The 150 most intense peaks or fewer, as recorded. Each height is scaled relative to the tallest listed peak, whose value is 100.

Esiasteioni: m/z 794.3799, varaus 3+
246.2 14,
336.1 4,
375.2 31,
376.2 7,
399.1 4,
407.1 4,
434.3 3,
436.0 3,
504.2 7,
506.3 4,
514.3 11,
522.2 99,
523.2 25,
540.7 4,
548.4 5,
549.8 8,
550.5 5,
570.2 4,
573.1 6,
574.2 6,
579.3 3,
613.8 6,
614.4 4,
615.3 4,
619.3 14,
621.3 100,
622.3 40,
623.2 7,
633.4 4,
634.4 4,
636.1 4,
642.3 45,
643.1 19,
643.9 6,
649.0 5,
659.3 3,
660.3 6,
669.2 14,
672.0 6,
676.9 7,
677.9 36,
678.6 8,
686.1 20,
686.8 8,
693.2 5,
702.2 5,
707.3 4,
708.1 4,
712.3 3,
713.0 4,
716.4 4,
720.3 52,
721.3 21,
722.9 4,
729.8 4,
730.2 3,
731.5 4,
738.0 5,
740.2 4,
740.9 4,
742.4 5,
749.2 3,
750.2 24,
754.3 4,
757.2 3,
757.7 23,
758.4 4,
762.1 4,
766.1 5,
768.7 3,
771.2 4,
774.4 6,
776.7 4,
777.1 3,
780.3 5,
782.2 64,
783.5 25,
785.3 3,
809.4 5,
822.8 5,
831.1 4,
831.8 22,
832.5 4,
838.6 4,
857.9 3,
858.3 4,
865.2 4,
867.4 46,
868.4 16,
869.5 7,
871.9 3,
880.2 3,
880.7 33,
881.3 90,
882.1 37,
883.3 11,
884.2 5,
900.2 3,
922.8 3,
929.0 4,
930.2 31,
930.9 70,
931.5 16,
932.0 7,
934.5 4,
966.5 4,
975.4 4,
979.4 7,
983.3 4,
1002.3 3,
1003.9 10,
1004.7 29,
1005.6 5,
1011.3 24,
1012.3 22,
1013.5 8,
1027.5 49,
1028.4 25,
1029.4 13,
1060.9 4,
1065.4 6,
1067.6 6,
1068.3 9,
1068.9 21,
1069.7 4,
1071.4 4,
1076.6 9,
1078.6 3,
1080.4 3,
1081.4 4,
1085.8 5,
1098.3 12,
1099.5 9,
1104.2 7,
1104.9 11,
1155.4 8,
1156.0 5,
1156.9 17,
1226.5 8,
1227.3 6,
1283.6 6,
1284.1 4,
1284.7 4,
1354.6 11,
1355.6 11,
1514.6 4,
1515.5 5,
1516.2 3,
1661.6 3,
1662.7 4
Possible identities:
1. LVGYDAYTQSQGAC(cam)FVVFEAR, 0.99
Modifications: carbamidomethylation on C14; Chemical formula: C107H157N27O33S; Calculated monoisotopic mass: 2380.1158 Da; Error: +0.9 ppm; Matched intensity: 60%; Bond coverage: 12 of 20; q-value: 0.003; Order taken from the database: L1-A6, S10-Q11, G12-A13, A20-R21
Peaks accounted for: y_2 246.2; y_3 375.2; y_4 522.2; y_5 621.3; y_6 720.3; y_7 867.4; y_8 1027.5; y_8²⁺ 514.3; y_10 1155.4; y_12²⁺ 686.1; y_13²⁺ 750.2; b_6 619.3; b_7 782.2; b_9 1011.3; b_11 1226.5; b_11²⁺ 613.8; b_13 1354.6; b_13²⁺ 677.9; b_14 1514.6; b_14²⁺ 757.7; b_15 1661.6; b_15²⁺ 831.8; b_16²⁺ 881.3; b_17²⁺ 930.9; b_18²⁺ 1003.9; b_19²⁺ 1068.9; y_4-H2O 504.2; b_10²⁺ or y_9²⁺ 549.8; y_11²⁺ or b_12²⁺ 642.3; b_13-H2O²⁺ or b_13-NH3²⁺ 669.2; b_10 or y_9 1098.3; y_3 M+1 376.2; y_4 M+1 523.2; y_5 M+1 622.3; y_6 M+1 721.3; y_7 M+1 868.4; y_8 M+1 1028.4; b_11 M+1 1227.3; b_13 M+1 1355.6

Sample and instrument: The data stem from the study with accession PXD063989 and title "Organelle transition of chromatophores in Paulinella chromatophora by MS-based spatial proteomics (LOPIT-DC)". Sample origin: Paulinella chromatophora. Conditions of this sample: material: cells; channels: 10 differential centrifugation fractions plus whole cell lysate. Peptides were produced with trypsin as the protease. Instrument = Orbitrap Fusion Lumos; fragmentation = CID. Low-resolution MS/MS; allow 0.5 m/z on fragment masses.